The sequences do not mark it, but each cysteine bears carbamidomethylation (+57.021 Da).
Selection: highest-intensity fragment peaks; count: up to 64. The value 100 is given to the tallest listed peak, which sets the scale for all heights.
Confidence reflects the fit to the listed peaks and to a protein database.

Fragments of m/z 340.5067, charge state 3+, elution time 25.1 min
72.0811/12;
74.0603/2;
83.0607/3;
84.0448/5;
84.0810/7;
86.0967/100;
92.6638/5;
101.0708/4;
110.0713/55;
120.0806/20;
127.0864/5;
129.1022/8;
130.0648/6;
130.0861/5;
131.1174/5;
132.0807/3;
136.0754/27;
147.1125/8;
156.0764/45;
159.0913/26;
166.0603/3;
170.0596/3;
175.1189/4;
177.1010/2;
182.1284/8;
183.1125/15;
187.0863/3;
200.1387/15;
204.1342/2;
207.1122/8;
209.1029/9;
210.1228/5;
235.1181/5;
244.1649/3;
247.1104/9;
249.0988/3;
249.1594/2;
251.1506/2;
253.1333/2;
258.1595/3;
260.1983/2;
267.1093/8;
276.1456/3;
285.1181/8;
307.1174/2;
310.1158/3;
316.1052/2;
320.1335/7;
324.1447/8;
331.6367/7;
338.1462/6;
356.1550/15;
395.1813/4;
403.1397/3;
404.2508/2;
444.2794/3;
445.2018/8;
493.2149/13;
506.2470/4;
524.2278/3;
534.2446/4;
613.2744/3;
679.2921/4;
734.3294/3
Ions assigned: 156.0764: y1 +H, 285.1181: y2 +E, 356.1550: y3 +A, 493.2149: y4 +H, 247.1104: y4^2, 679.2921: y5 +W, 267.1093: y2-H2O, 338.1462: y3-H2O, 445.2018: y7-NH3^2, 209.1029: internal-HA, 324.1447: internal-WH, 395.1813: internal-WHA, 72.0811: imm V, 84.0448: imm E-H2O, 86.0967: imm L/I, 101.0708: imm Q, 110.0713: imm H, 159.0913: imm W
Top candidate: IQVWHAEH (confidence 99%)
Modified residues: none | Molecular formula: C47H66N14O12 | Monoisotopic mass: 1018.4985 Da | Bonds covered: 5 of 7 | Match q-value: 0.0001 | From protein: Ezrin (EZR, P15311) | Residues the ladder does not order: I1-V3

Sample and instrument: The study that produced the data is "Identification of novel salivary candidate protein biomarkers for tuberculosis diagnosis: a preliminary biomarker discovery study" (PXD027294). Sampled organism(s): Homo sapiens. Sample details: material: saliva. The peptides result from digestion with trypsin. Tandem mass spectra were obtained on Q Exactive by means of HCD fragmentation.